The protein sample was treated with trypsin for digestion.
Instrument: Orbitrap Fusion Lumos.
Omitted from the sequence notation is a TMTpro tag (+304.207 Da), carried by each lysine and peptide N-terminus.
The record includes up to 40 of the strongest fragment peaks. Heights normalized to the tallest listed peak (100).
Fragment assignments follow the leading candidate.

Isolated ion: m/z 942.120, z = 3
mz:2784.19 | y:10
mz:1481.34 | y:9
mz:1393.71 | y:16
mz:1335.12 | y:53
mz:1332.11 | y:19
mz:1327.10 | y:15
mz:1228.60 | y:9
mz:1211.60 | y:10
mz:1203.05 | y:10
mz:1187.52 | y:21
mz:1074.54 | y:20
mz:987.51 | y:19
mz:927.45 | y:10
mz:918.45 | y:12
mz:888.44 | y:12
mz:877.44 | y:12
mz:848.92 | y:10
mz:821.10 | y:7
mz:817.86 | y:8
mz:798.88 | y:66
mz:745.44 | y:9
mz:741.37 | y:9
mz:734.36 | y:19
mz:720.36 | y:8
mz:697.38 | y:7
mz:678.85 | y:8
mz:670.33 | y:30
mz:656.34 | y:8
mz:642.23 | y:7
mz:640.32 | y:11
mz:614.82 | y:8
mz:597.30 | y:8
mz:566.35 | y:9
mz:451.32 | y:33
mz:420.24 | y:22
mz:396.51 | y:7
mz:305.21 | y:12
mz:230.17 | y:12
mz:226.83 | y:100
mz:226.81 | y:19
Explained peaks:
305.21: tag ion
420.24: b1
451.32: y1
597.30: b8-H2O 2+
640.32: b3
670.33: b9 2+
734.36: b10 2+
741.37: b4
798.88: b11 2+
888.44: b5
918.45: b14-H2O 2+
927.45: b14 2+
987.51: b6
1074.54: b7
1187.52: b18 2+
1203.05: y18 2+
1211.60: b8
1228.60: y8
Sequence: DGYTFVSHQQEVGTGYFDK plus a potassium ion in place of a proton (+37.956 Da), site not determined (90%)